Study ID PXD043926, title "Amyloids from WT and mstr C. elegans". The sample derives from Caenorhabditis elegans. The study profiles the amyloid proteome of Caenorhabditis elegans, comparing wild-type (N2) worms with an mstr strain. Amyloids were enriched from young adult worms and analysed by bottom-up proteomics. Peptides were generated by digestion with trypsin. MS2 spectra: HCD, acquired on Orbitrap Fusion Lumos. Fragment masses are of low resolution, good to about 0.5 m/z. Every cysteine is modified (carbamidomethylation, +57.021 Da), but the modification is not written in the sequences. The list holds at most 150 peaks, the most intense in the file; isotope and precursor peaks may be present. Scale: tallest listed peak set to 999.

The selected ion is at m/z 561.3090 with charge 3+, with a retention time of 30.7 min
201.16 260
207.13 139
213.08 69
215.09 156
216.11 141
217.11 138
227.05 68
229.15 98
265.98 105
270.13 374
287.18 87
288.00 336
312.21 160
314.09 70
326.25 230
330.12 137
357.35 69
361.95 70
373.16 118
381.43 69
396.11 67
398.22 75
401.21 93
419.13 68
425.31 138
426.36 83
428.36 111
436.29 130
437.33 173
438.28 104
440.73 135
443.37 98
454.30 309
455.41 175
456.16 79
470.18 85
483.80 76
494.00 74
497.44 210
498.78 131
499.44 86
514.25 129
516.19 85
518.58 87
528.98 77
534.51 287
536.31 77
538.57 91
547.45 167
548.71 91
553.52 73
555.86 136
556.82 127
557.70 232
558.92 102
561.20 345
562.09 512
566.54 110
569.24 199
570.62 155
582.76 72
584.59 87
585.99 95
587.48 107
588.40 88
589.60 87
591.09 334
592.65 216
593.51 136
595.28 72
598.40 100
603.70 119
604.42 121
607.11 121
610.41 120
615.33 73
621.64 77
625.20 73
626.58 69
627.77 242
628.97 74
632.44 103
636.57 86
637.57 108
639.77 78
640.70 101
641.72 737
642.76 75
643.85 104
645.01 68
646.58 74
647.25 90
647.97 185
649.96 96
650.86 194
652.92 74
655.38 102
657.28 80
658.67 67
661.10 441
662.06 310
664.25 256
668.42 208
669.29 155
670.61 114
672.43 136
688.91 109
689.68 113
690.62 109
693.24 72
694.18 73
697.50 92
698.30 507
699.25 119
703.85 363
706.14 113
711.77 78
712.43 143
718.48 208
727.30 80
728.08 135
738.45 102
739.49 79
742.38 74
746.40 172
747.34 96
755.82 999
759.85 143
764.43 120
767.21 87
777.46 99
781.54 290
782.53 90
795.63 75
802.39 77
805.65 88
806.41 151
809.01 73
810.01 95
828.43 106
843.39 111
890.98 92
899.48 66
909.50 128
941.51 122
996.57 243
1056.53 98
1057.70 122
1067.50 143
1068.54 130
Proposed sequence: ATDLTLASKLVDQHLG
Confidence in the match: firm
Modifications: none | Chemical formula: C73H124N20O25 | Calculated monoisotopic mass: 1680.9046 Da | Precursor mass error: +0.3 ppm | Matched intensity: 25% | Bond coverage: 12 of 15 | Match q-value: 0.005 | Protein's organism: Caenorhabditis elegans | Precursor neutral mass: 1680.905 Da | Specificity: one end was not made by the enzyme | Order not fixed by the main ion series: A1-T2, H14-G16
Assigned peaks: 270.13 b3-H2O, 326.25 y3, 401.21 b4, 436.29 y4-H2O, 454.30 y4, 534.51 y10++, 569.24 y5, 591.09 y11++, 615.33 b6, 641.72 y12++, 668.42 y6, 698.30 y13++, 755.82 y14++, 764.43 y7-NH3, 781.54 y7, 782.53 y7 isotope, 909.50 y8, 996.57 y9